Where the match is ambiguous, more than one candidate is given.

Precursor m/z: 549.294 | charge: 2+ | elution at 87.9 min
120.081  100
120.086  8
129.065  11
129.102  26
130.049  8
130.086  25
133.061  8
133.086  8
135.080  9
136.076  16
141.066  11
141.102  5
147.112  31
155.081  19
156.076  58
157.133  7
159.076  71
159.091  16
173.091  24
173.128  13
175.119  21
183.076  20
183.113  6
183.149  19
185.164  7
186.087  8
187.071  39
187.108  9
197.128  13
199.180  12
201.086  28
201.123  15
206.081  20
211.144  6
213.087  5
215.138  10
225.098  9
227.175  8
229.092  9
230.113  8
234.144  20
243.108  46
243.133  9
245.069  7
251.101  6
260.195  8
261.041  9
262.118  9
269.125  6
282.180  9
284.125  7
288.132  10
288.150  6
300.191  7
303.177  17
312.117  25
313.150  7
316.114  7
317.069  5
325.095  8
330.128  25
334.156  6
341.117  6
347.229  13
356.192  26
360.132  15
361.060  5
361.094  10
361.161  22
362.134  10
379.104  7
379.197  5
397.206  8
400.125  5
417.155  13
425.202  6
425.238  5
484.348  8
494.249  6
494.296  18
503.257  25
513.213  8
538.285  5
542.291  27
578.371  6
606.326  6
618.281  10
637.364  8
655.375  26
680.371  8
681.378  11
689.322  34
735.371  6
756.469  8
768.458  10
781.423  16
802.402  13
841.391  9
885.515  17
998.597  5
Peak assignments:
156.08  y1
173.09  a2
183.08  b2-H2O
201.09  b2
225.10  y2-H2O
243.11  y2
282.18  internal-LSV-H2O
300.19  internal-LSV
312.12  b3-H2O
330.13  b3
356.19  y3
425.20  b4-H2O
538.29  b5-H2O
542.29  y5
637.36  y6-H2O
655.38  y6
768.46  y7
Best hit: EAEILSVLSH
Match confidence: high, 99%
Could also be: none
Calculated monoisotopic mass: 1096.5764 Da; Source protein: Mitogen-activated protein kinase kinase kinase 20 (MAP3K20, Q9NYL2); Species: Homo sapiens; Measured neutral mass: 1096.573 Da; Cleavage: one end was not made by the enzyme; Residues whose order the peaks leave open: E1-A2, S6-V7

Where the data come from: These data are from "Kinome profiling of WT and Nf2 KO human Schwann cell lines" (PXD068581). Organism of origin: Homo sapiens. Recorded for this sample: strain: hTERT ipn02.3 2lambda Schwann cell line; material: cultured Schwann cells; genotype: NF2 knockout; clone: NF2 knockout clone 3; medium: DMEM with 10% fetal bovine serum; extract: multiplexed kinase inhibitor bead (MIB) enrichment. The proteins had been digested by trypsin. Peptides were fragmented with HCD and the spectra were recorded on Q Exactive HF.